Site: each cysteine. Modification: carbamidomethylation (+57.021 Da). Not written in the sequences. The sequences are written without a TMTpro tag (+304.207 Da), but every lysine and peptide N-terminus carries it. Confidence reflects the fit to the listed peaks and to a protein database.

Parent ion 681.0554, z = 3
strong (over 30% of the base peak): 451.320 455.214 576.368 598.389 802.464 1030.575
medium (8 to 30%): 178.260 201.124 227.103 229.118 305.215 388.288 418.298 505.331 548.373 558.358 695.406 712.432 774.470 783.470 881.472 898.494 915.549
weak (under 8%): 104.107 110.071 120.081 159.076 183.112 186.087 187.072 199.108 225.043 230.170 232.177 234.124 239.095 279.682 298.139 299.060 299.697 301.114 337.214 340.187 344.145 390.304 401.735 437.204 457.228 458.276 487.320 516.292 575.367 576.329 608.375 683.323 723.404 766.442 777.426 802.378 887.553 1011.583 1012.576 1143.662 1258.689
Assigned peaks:
  451.320 y1
  598.389 y2
  299.697 y2^2
  712.432 y3
  783.470 y4
  898.494 y5
  1011.583 y6
  418.298 b1
  505.331 b2
  576.368 b3
  802.464 b5
  915.549 b6
  1030.575 b7
  1143.662 b8
  1258.689 b9
  695.406 y3-NH3
  766.442 y4-NH3
  881.472 y5-NH3
  487.320 b2-H2O
  558.358 b3-H2O
  390.304 a1
  548.373 a3
  774.470 a5
  887.553 a6
  159.076 internal SA
  186.087 internal AN
  187.072 internal DA
  199.108 internal PE-CO
  201.124 internal LD-CO
  227.103 internal PE
  229.118 internal LD
  298.139 internal APE
  301.114 internal DAN
  340.187 internal PEL
  344.145 internal DID
  455.214 internal PELD
  457.228 internal LDID
  683.323 internal PELDID
  120.081 Imm-F
  305.215 intact tag
What it could be:
* LSAPELDIDANFK, almost certain
Monoisotopic mass: 2040.1389 Da
Bond coverage: 11 of 12
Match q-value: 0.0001
From protein: Titin (Ttn, A2ASS6)
Neutral mass: 2040.144 Da

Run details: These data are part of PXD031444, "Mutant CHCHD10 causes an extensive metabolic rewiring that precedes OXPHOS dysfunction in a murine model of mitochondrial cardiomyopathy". The sample material stems from Mus musculus. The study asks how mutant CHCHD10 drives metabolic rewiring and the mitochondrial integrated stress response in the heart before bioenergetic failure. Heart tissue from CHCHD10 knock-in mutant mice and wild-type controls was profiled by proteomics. Sample details: material: heart. The protease used was trypsin. The measurements used Orbitrap Fusion Lumos as the mass spectrometer and HCD for fragmentation.